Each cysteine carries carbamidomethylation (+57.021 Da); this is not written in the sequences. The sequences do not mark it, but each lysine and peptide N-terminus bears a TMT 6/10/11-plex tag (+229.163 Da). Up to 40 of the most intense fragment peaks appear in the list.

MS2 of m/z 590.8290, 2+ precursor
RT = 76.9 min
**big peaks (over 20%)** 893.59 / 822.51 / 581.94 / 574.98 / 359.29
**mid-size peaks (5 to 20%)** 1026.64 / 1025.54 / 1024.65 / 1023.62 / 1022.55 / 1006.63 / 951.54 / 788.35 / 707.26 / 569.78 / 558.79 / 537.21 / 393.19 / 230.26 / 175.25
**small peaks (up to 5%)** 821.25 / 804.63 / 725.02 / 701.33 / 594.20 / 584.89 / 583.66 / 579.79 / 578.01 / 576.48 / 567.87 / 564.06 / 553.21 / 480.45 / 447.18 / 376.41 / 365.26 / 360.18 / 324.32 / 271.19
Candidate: YSNLDALR
Conf.: 99%
Modified residues: only the fixed ones
Monoisotopic mass: 1179.6451 Da
Error: -1.4 ppm
Protein's organism: Paratrimastix pyriformis
Residues the ladder does not order: none
Peak identities: 175.25 [y1]; 271.19 [y2-NH3]; 359.29 [y3]; 360.18 [y3 13C]; 365.26 [a1]; 393.19 [b1]; 480.45 [b2]; 576.48 [b3-H2O]; 581.94 [prec-H2O++]; 594.20 [b3]; 701.33 [y6]; 707.26 [b4]; 788.35 [y7]; 804.63 [b5-H2O]; 822.51 [b5]; 893.59 [b6]; 1006.63 [b7]

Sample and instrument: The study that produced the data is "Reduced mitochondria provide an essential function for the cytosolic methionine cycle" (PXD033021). The sample is from Paratrimastix pyriformis. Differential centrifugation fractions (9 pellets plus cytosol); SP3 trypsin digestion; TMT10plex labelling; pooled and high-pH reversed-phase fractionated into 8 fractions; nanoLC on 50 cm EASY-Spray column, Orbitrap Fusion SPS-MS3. Experimental condition: material: cells; tmt channels: differential centrifugation subcellular fractions (LOPIT). Digested with trypsin. Peptides were fragmented with CID and the spectra were recorded on Orbitrap Fusion. Fragments were measured at unit resolution, so match them within 0.5 m/z.